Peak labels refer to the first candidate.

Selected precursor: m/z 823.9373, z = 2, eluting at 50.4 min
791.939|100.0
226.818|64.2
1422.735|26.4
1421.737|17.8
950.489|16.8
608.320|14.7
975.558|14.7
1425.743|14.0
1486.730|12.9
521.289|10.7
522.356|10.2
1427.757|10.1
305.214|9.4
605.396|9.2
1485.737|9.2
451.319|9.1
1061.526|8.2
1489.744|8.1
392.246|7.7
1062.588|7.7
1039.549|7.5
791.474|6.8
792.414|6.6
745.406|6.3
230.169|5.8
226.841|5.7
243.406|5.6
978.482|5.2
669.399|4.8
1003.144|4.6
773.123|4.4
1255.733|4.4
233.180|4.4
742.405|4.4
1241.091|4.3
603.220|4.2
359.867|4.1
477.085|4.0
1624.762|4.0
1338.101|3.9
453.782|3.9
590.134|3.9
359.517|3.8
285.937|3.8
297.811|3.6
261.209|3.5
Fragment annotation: y1 +K[TMTpro] = 451.319, y2 +A = 522.356, y3 +M[Oxidation] = 669.399, y6 +PSW = 1039.549, b1 +[TMTpro]-S = 392.246, b2 +E = 521.289, b3 +S = 608.320, b5 +PS = 792.414, b6 +W = 978.482, y3-CH4SO = 605.396, y4-CH4SO = 791.474, y6-CH4SO = 975.558, y7-CH4SO = 1062.588, b7-CH4SO = 1061.526, a6 = 950.489, prec-CH4SO²⁺ = 791.939, whole tag = 305.214
Candidate sequences:
1. [TMTpro]-SESPSWM[Oxidation]AK[TMTpro]	very high, 99%
Modified residues: a TMTpro tag on the N-terminus, oxidation on M7 and a TMTpro tag on K9
Chemical formula: C60[13C]14H117N13[15N]4O22S
Theoretical neutral mass: 1645.8631 Da
Backbone bonds with an ion: 7 of 8
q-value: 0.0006
Species: Bdellovibrio bacteriovorus

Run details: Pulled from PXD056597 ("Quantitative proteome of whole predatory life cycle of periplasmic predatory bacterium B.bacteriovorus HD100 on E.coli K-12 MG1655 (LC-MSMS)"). The analysed material came from Bdellovibrio bacteriovorus HD100. Recorded for this sample: strain: HD100 and K-12 MG1655; material: cell pellet; genotype: wild type; medium: Ca/HEPES buffer. The protease used was trypsin. Instrument | Orbitrap Fusion Lumos.